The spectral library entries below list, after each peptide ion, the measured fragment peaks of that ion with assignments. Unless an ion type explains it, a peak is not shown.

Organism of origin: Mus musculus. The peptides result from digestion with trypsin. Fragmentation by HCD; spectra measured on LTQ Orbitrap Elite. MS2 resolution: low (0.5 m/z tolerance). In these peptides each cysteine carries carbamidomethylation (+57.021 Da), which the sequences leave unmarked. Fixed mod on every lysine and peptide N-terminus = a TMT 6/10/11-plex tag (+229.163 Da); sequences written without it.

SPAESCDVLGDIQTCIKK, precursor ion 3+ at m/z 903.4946
289.21 <52> a1
317.20 <94> b1
367.23 <35> y2^2+
376.28 <67> y1
485.30 <37> b3
614.34 <84> b4
674.95 <24> y7^2+
701.40 <30> b5
733.57 <36> y2
817.52 <19> y10^2+
976.48 <100> b7
977.49 <29> b7 isotope
1075.57 <39> b8
1107.77 <44> y5
1188.65 <18> b9
1235.87 <24> y6
1521.04 <21> y9
Estimated probability: 99%

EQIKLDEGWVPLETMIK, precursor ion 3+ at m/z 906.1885
159.09 <39> immonium W
376.28 <53> y1
593.39 <57> b6^2+
657.91 <52> b7^2+
686.43 <100> b8^2+
721.48 <44> y4
779.47 <56> b9^2+
850.53 <49> y5
963.63 <38> y6
1060.70 <90> y7
1558.02 <36> b9
Estimated probability: 99%

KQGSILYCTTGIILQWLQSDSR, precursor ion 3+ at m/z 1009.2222
136.08 <15> immonium Y
175.12 <25> y1
262.15 <92> y2
430.27 <82> b4^2+
486.82 <100> b5^2+
543.36 <83> b6^2+
592.27 <21> y5
624.89 <48> b7^2+
704.93 <35> b8^2+
705.44 <20> y6
755.46 <21> b9^2+ or b3-17
796.96 <17> b10-18^2+
834.50 <34> b11^2+
859.59 <18> b4
891.48 <30> y7
944.68 <18> a5
972.69 <31> b5
1019.56 <30> y8
1085.79 <22> b6
1132.66 <44> y9
1245.77 <36> y10
1246.76 <20> y10 isotope
1248.88 <15> b7
1415.89 <21> y12
1516.97 <16> y13
Estimated probability: 99%